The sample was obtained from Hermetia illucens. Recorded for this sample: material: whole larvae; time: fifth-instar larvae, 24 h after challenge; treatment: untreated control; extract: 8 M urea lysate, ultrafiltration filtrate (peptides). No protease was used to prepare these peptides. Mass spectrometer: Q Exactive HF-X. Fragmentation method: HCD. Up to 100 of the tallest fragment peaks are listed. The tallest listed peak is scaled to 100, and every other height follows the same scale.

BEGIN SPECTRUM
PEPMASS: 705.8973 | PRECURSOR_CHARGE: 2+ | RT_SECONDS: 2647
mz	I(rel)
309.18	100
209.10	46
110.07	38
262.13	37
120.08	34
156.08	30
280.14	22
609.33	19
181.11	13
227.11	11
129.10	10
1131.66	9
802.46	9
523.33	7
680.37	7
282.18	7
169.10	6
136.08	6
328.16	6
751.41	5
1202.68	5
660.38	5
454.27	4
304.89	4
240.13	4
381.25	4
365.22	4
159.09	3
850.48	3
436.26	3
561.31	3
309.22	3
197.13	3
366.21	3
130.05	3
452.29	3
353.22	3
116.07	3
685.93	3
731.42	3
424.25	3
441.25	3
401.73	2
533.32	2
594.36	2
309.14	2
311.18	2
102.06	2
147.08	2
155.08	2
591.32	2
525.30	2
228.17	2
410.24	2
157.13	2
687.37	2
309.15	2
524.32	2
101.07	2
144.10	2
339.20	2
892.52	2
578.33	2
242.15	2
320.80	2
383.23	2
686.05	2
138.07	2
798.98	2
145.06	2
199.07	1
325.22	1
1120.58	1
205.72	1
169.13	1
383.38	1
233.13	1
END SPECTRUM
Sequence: HAAPALVAAPALTAH (prob. 99%)
PTMs: none; Precursor mass error: +1.5 ppm; Matched intensity: 57%; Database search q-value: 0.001; From protein: Cuticle protein 16.5 (HERILL_LOCUS4015, A0A7R8YSQ4); Residues: 92-106; Species: Hermetia illucens
Marked peaks: imm. H (110.07), y1-H2O (138.07), y1 (156.08), internal AP (169.10), a2 (181.11), b2 (209.10), y2 (227.11), internal AAP (240.13), internal VAA (242.15), b3-H2O (262.13), b3 (280.14), internal PAL (282.18), y3 (328.16), internal VAAP (339.20), internal APAL (353.22), b8++ (366.21), internal PALV (381.25), b9++ (401.73), y4 (441.25), internal PALVA (452.29), internal PALTA (454.27), a6 (533.32), b6 (561.31), y6-H2O (591.32), y6 (609.33), b7 (660.38), y7 (680.37), b8 (731.42), y8 (751.41), b9 (802.46), y9 (850.48), y12 (1131.66), y13 (1202.68)